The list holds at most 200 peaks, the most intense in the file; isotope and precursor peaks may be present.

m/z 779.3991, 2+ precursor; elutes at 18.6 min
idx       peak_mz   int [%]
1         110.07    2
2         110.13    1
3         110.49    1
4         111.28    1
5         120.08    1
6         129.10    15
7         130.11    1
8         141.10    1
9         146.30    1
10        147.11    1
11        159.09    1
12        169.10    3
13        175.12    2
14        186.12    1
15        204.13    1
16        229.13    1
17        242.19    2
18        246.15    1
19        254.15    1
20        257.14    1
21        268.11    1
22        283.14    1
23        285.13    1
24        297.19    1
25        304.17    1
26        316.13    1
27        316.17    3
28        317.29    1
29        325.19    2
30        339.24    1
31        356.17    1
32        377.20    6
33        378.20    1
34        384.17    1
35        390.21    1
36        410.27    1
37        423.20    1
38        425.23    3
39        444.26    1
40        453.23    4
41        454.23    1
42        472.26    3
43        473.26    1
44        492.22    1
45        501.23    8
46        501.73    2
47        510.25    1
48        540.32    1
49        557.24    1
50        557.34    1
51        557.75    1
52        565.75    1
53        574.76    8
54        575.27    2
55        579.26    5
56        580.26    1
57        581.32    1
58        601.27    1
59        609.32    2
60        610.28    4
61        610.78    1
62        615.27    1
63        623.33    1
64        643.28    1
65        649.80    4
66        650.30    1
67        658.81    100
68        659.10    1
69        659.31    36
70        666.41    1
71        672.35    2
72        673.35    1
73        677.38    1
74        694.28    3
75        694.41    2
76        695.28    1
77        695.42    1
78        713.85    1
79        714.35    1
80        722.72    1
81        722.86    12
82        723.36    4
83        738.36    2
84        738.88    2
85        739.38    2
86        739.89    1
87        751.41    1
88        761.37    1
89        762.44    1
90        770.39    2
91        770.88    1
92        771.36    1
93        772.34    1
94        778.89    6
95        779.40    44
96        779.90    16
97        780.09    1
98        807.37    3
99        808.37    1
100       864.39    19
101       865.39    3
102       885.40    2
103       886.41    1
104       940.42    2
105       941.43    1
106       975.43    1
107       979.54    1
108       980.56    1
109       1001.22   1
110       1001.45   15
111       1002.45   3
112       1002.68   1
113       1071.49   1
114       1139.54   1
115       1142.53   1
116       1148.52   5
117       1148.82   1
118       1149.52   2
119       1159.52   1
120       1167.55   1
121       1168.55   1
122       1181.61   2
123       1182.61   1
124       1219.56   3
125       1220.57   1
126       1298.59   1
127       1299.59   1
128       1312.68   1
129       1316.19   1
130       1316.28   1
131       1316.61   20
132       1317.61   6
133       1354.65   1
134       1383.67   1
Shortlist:
  IKPAFHGLDSDMAR (99%)
PTMs: none
Molecular formula: C68H108N20O20S
Intensity explained: 84%
Backbone bonds with an ion: 12 of 13
Protein match: AhpF family protein/thioredoxin reductase (DVU_0283, Q72FD1)
Position in protein: 164-177
Observed mass: 1556.784 Da
Residues the ladder does not order: L8-D9
Interpreted peaks: 110.07 [imm(H)] | 120.08 [imm(F)] | 141.10 [int PA-CO] | 169.10 [int PA] | 175.12 [y1] | 229.13 [y2-NH3] | 242.19 [b2] | 246.15 [y2] | 257.14 [int FH-CO] | 285.13 [int FH] | 316.17 [int PAF] | 339.24 [b3] | 356.17 [int AFH] | 377.20 [y3] | 378.20 [y3 iso1] | 423.20 [int HGLD] | 444.26 [int KPAF] | 453.23 [int PAFH] | 454.23 [int PAFH iso1] | 492.22 [y4] | 501.23 [y9++] | 501.73 [y9++ iso1] | 510.25 [int PAFHG] | 540.32 [b5-NH3] | 557.34 [b5] | 565.75 [y10-H2O++] | 574.76 [y10++] | 575.27 [y10++ iso1] | 579.26 [y5] | 580.26 [y5 iso1] | 610.28 [y11++] | 610.78 [y11++ iso1] | 649.80 [y12-H2O++] | 650.30 [y12-H2O++ iso1] | 658.81 [y12++] | 659.31 [y12++ iso1] | 666.41 [a6] | 677.38 [b6-NH3] | 694.41 [b6] | 695.42 [b6 iso1] | 713.85 [y13-H2O++] | 714.35 [y13-H2O++ iso1] | 722.86 [y13++] | 723.36 [y13++ iso1] | 770.39 [precursor-H2O++] | 770.88 [precursor-NH3++] | 779.40 [precursor++] | 779.90 [precursor++ iso1] | 807.37 [y7] | 808.37 [y7 iso1] | 864.39 [y8] | 865.39 [y8 iso1] | 979.54 [b9] | 1001.45 [y9] | 1002.45 [y9 iso1] | 1148.52 [y10] | 1149.52 [y10 iso1] | 1181.61 [b11] | 1182.61 [b11 iso1] | 1219.56 [y11] | 1220.57 [y11 iso1] | 1298.59 [y12-H2O] | 1299.59 [y12-H2O iso1] | 1316.61 [y12] | 1317.61 [y12 iso1] | 1383.67 [b13]

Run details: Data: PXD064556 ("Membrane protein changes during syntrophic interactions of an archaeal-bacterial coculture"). Species listed for the study: Nitratidesulfovibrio vulgaris str. Hildenborough and Methanococcus maripaludis S2. Sample details: material: whole cells; medium: CCMA medium, anaerobic, 37 °C; time: stationary phase. The digesting enzyme was trypsin. The mass spectrometer used was Orbitrap Exploris 480, with HCD as the fragmentation method.